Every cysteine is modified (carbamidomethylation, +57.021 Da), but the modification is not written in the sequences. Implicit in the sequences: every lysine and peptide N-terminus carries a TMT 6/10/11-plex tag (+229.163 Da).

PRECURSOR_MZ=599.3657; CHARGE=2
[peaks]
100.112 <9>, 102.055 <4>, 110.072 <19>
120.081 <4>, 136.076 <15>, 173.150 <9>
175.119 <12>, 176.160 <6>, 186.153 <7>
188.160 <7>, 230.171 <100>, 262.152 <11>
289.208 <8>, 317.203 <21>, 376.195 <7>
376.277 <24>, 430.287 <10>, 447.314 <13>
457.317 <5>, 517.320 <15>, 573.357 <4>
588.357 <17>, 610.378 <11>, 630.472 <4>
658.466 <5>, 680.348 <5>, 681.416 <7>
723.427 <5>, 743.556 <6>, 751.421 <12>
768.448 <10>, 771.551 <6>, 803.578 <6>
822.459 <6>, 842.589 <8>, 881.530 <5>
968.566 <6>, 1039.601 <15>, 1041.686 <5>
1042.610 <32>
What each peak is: immonium Y 136.076, whole tag 230.171, a1 289.208, b1 317.203, y1 376.277, b2 430.287, y2 447.314, b3 517.320, b4 588.357, y3 610.378, y4 681.416, a5 723.427, b5 751.421, y5 768.448, b6 822.459, y6 881.530
Candidate peptides:
- SLSAYAK (0.99)
Theoretical neutral mass: 1196.7171 Da
Mass error: -0.2 ppm
Share of listed intensity explained: 58%
Bond coverage: 6 of 6
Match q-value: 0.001
From protein: Centrosome-associated protein 350 (CEP350, Q5VT06)
Neutral mass: 1196.717 Da
Order not fixed by the main ion series: none

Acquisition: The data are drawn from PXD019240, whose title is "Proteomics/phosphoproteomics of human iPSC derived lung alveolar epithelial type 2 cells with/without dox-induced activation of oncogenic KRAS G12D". Biological source: Homo sapiens. Conditions of this sample: strain: iPSC line with NKX2-1 GFP and SFTPC tdTomato reporters; material: iPSC-derived alveolar epithelial type 2 cells; genotype: doxycycline-inducible KRAS G12D in AAVS1; extract: whole proteome; tmt mix: doxycycline vs vehicle. Proteolytic enzyme: trypsin. Instrument of acquisition: Q Exactive HF-X. Peaks come from MaxQuant's processed lists, in which most multiply charged fragments are given as 1+.